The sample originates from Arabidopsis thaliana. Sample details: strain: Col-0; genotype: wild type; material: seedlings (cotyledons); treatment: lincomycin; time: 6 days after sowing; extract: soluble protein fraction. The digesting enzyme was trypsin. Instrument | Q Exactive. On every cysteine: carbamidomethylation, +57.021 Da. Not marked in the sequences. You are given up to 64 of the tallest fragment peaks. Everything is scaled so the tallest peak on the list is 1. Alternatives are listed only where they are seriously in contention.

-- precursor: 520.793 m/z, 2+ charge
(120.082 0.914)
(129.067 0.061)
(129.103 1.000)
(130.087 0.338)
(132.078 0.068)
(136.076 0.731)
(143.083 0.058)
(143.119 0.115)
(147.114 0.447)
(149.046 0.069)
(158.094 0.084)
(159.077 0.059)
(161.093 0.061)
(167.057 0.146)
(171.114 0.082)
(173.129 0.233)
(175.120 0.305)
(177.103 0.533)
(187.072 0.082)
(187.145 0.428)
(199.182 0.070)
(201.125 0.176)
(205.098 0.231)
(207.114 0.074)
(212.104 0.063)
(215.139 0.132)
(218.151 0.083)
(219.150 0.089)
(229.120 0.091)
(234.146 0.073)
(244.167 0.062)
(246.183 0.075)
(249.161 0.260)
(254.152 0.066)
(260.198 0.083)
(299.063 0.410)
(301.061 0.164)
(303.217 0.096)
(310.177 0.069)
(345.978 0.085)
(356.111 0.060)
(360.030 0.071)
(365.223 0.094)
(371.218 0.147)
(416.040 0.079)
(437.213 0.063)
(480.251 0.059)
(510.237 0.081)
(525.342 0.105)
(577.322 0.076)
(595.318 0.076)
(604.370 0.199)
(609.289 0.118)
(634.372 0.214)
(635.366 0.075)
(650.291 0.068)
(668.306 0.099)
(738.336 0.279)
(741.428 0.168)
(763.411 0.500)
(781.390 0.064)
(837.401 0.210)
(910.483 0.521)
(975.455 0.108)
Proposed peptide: DAIHSGSLLK (99%)
Modifications: none | Formula: C45H77N13O15 | Matched intensity: 24% | Cleavages seen: 6 of 9 | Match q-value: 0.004 | Order not shown by the fragments: D1-A2, S5-S7
Peak labels:
y1-H2O: 129.103
y1-NH3: 130.087
y1: 147.114
a2: 159.077
b2: 187.072
y2: 260.198
y7++: 371.218
b4: 437.213
y6: 604.370
b7-H2O: 650.291
b7: 668.306
y7: 741.428
b8: 781.390